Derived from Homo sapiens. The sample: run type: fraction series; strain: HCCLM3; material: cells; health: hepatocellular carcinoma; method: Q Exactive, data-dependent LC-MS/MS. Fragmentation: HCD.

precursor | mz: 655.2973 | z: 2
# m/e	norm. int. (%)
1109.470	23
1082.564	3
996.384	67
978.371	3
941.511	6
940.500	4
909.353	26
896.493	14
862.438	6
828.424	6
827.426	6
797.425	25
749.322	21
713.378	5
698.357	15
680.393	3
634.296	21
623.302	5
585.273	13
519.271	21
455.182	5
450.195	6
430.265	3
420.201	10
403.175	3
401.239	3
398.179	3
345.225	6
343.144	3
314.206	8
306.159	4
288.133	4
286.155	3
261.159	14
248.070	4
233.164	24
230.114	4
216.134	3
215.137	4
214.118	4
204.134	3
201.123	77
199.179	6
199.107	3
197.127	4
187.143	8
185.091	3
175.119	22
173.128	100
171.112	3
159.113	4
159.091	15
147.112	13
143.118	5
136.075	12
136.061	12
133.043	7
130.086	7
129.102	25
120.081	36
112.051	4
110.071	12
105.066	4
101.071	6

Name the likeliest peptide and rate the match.
SLLSC[Carbamidomethyl]DDVNMR 0.99

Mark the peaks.
175.12 (y1) | 306.16 (y2) | 420.20 (y3) | 519.27 (y4) | 634.30 (y5) | 749.32 (y6) | 909.35 (y7) | 455.18 (y7 2+) | 996.38 (y8) | 1109.47 (y9) | 201.12 (b2) | 314.21 (b3) | 401.24 (b4) | 403.18 (y3-NH3) | 978.37 (y8-H2O) | 173.13 (a2) | 214.12 (internal VN) | 248.07 (internal SC[Carbamidomethyl]) | 133.04 (C(cam) immonium)

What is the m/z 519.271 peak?
The ion y4 accounts for m/z 519.271: the last 4 residues (VNMR), charge 1+.

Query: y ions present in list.
y1, y2, y3, y4, y5, y6, y7, y8 and y9.

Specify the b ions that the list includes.
b2, b3 and b4.

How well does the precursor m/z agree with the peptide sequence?
Since the calculated m/z is 655.2974, the error works out to -0.1 ppm.